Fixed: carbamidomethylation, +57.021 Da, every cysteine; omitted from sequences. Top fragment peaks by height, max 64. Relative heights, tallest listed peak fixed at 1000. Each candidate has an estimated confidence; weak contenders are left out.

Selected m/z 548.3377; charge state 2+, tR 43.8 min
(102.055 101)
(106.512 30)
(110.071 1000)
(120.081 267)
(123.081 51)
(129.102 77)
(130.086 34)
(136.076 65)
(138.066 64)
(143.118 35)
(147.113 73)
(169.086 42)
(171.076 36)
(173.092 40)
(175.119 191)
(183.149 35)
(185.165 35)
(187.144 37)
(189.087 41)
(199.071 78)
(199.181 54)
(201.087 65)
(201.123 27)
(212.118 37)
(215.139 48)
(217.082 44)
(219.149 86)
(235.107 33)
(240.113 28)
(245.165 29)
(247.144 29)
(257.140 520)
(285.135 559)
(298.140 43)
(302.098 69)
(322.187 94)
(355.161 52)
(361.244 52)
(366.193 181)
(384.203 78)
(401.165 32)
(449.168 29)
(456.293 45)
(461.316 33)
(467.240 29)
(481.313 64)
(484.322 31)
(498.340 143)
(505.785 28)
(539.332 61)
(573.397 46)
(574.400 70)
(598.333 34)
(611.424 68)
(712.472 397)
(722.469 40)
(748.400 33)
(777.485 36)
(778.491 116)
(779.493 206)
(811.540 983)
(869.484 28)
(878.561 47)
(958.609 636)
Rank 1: HFVTLPLLR (99%)
Formula: C53H86N14O11 | Monoisotopic mass: 1094.6600 Da | Share of listed intensity explained: 71% | Bond coverage: 6 of 8 | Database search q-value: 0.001 | Cleavage: one end was not made by the enzyme | Order not fixed by the main ion series: P6-L8
Ion assignments: immonium H = 110.07, immonium F = 120.08, y1 = 175.12, internal TL-CO = 187.14, internal VT = 201.12, internal TL = 215.14, internal FV-CO = 219.15, internal FV = 247.14, a2 = 257.14, b2 = 285.14, b3-H2O = 366.19, b3 = 384.20, b4-H2O = 467.24, y4-NH3 = 481.31, y4 = 498.34, prec-H2O^2 = 539.33, b5 = 598.33, y5 = 611.42, y6 = 712.47, y7 = 811.54, y8 = 958.61

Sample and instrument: Digestion: trypsin. Acquired on Orbitrap Exploris 480 with HCD.